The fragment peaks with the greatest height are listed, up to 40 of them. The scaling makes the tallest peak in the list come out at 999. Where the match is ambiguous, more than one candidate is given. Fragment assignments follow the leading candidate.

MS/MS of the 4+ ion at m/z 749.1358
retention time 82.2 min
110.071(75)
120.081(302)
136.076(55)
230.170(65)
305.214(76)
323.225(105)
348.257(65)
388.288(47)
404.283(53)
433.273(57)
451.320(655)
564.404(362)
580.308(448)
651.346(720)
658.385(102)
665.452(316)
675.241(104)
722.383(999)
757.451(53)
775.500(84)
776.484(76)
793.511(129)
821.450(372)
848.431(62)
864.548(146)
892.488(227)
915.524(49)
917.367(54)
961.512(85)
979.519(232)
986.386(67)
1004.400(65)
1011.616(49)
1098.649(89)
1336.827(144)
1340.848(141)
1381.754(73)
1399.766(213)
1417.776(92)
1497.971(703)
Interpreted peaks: 120.081 immonium F, 305.214 intact tag, 348.257 a1, 433.273 b2, 451.320 y1, 564.404 y2, 580.308 b3, 651.346 b4, 658.385 b5-CH4SO, 665.452 y3, 675.241 internal-PTSNC[+57.0215]D, 722.383 b5, 757.451 b6-CH4SO, 775.500 y4-H2O, 776.484 y4-NH3, 793.511 y4, 821.450 b6, 864.548 y5, 892.488 b7, 915.524 b8-CH4SO, 961.512 b8-H2O, 979.519 b8, 1011.616 y6, 1098.649 y7
Matches:
#1 [+304.2071]-AGM[+15.9949]AAVASPTSNC[+57.0215]DLESFAQTLK[+304.2071] (firm)
Modifications: a TMTpro tag on the N-terminus, oxidation on M3, carbamidomethylation on C13 and a TMTpro tag on K23 | Error: +0.3 ppm | Explained intensity: 74% | Backbone bonds with an ion: 14 of 22 | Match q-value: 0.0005 | Species: Rattus norvegicus | Neutral mass: 2992.514 Da | Order not shown by the fragments: A1-G2, P9-E16

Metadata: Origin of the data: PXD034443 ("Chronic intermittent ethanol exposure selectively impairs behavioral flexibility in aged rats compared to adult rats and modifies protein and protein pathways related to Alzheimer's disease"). The sample was sourced from Rattus norvegicus. Experimental condition: material: hippocampus; time: aged (70 weeks old at start); tmt mix: ethanol gavage and water gavage rats; fraction: 1. The digestion used trypsin. MS instrument: Q Exactive HF.